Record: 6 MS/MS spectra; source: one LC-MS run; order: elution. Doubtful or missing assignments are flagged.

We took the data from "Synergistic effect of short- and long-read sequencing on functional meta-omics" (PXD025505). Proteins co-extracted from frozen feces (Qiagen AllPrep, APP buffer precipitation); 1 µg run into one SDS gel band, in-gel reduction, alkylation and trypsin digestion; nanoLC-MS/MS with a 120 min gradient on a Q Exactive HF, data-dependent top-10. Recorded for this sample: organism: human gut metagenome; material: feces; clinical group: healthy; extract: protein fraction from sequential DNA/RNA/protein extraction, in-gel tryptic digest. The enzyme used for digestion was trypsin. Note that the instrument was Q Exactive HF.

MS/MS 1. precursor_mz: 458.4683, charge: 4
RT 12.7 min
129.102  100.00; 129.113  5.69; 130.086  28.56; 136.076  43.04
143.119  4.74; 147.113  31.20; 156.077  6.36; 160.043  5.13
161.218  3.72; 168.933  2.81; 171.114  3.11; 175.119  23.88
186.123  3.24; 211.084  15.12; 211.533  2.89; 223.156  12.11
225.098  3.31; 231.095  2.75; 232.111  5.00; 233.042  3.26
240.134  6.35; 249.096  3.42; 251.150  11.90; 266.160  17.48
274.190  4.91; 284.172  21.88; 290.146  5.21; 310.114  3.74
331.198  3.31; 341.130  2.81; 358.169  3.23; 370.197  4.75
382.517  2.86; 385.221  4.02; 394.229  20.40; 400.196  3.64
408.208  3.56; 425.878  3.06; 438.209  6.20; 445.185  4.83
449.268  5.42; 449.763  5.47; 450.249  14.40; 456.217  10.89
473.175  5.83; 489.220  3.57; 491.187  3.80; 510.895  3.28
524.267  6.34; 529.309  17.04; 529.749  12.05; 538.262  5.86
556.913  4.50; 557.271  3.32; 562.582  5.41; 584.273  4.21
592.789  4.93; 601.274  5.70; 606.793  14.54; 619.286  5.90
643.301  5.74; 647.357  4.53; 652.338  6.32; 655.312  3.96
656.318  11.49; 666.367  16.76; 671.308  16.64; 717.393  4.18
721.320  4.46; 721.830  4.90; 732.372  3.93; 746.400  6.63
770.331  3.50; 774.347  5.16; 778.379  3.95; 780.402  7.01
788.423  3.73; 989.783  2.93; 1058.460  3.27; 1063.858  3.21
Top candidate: KENGETRPYHYGDHK
Confidence in the match: 0.90
Close rivals: none in contention
Modified residues: none
Error: -0.2 ppm
Matched intensity: 48%
Bonds covered: 6 of 14
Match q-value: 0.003
Marked peaks: 147.113 y1, 284.172 y2, 456.217 y4, 619.286 y5, 408.208 b7²⁺, 538.262 b9²⁺, 606.793 b10²⁺, 774.347 b13²⁺, 129.102 y1-H2O, 130.086 y1-NH3, 266.160 y2-H2O, 438.209 y4-H2O, 601.274 y5-H2O, 721.830 y12-NH3²⁺, 240.134 b2-H2O, 529.749 b9-NH3²⁺, 310.114 GDH internal, 473.175 HYGD internal, 129.113 R immonium, 136.076 Y immonium

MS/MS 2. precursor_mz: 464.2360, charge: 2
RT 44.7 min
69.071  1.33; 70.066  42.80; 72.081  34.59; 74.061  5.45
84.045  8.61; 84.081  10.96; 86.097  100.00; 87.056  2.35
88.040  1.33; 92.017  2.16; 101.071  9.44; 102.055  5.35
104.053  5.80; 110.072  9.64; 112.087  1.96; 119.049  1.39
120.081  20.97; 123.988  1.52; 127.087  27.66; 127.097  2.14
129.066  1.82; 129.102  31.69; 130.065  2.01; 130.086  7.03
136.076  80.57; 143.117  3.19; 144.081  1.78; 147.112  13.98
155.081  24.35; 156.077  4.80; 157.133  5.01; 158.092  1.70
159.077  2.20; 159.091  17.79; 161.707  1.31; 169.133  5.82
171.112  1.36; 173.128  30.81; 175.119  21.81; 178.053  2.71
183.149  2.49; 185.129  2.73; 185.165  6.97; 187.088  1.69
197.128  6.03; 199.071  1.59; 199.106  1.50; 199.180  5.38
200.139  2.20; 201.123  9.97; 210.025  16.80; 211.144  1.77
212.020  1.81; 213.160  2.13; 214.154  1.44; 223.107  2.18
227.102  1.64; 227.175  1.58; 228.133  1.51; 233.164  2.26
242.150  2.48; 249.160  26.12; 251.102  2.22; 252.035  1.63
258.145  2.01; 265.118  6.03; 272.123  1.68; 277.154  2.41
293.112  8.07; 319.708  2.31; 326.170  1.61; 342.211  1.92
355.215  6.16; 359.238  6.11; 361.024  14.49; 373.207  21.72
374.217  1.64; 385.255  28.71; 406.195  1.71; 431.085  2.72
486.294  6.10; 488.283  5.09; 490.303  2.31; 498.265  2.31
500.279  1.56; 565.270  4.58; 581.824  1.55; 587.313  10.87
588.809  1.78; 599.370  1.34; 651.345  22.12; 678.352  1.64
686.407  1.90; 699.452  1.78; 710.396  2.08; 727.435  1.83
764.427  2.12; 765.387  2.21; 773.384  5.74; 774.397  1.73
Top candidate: GPWSDPIR
Confidence in the match: 0.65
Close rivals: none in contention
Marked peaks: 175.119 y1, 385.255 y3, 500.279 y4, 587.313 y5, 773.384 y6, 155.081 b2, 158.092 y1-NH3, 127.087 a2, 326.170 DPI internal, 70.066 P immonium, 86.097 L/I immonium, 88.040 D immonium, 112.087 R-NH3 immonium, 159.091 W immonium

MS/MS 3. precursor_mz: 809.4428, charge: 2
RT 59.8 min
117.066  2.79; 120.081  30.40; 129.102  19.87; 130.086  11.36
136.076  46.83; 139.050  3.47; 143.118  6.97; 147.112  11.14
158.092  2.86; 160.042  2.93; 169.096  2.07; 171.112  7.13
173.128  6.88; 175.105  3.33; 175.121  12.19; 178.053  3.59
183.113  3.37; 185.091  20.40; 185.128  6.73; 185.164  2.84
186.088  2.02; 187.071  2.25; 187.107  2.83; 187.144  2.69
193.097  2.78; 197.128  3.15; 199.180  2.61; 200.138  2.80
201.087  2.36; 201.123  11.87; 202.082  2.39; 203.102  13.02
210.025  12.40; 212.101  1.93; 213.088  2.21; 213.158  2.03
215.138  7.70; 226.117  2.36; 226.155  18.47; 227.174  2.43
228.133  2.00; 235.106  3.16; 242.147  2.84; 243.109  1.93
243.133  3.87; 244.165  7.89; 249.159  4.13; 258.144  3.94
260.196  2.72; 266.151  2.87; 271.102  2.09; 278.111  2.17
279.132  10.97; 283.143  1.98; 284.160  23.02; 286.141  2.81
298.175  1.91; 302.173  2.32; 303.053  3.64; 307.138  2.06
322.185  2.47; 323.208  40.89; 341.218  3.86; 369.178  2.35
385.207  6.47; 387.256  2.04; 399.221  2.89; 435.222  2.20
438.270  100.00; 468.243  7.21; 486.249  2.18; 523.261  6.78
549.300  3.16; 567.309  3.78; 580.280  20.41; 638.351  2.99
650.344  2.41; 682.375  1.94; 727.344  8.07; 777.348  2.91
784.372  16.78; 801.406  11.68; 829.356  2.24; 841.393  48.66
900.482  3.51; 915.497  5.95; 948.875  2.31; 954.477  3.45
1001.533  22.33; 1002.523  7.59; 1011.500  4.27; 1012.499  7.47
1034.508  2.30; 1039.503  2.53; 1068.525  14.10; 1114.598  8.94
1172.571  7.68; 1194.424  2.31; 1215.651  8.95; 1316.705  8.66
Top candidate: no confident match

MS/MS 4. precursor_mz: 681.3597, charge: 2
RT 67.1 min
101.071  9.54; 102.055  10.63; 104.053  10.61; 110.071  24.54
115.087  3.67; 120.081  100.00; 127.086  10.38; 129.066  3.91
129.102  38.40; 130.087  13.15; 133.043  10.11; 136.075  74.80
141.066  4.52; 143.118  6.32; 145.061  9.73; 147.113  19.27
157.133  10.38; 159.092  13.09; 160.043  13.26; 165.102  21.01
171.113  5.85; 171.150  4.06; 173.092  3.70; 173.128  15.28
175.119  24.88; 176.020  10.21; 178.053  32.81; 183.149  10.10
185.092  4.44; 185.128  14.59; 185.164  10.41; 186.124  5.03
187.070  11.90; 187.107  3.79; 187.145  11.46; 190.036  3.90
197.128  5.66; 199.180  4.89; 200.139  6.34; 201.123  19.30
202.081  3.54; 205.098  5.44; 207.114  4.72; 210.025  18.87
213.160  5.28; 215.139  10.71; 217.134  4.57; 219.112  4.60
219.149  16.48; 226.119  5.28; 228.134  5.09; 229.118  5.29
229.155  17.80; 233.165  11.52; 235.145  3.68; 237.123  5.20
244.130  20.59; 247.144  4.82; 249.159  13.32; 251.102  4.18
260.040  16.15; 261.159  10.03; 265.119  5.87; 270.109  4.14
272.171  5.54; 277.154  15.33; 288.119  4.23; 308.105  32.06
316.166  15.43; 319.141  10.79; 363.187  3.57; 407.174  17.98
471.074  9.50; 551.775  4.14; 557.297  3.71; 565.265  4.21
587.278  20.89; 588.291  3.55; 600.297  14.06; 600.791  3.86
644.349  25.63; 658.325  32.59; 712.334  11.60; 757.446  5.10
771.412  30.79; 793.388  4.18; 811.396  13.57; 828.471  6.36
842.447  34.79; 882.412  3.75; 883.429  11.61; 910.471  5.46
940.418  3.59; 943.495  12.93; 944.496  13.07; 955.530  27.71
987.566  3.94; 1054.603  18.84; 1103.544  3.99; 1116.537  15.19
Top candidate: FC[+57.0215]VLALAGGNSPR
Confidence in the match: 0.80
Close rivals: none in contention
Marked peaks: 175.119 y1, 272.171 y2, 658.325 y7, 771.412 y8, 842.447 y9, 955.530 y10, 1054.603 y11, 308.105 b2, 407.174 b3, 120.081 F immonium, 133.043 C(cam) immonium

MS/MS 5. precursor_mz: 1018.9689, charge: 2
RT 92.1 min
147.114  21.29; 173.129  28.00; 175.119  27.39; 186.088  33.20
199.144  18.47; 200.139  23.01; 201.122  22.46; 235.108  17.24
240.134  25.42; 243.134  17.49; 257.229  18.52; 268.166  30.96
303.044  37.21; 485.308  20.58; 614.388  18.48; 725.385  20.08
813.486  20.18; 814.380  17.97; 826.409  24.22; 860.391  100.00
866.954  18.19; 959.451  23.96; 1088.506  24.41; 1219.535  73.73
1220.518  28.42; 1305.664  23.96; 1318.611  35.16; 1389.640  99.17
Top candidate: NAEFSVAVMEVPWEDASR
Confidence in the match: 0.90
Close rivals: none in contention
Modified residues: none
Error: -3.8 ppm
Matched intensity: 50%
Bonds covered: 8 of 17
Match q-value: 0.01
Marked peaks: 175.119 y1, 860.391 y7, 959.451 y8, 1088.506 y9, 1219.535 y10, 1318.611 y11, 1389.640 y12, 186.088 b2, 235.108 FS internal

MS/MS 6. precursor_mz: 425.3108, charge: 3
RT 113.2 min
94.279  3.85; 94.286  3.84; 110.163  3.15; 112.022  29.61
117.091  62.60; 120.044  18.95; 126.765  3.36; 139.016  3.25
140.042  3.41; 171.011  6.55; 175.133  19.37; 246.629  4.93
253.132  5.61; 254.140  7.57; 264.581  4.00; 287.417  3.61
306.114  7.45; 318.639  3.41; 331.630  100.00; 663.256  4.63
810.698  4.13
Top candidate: unknown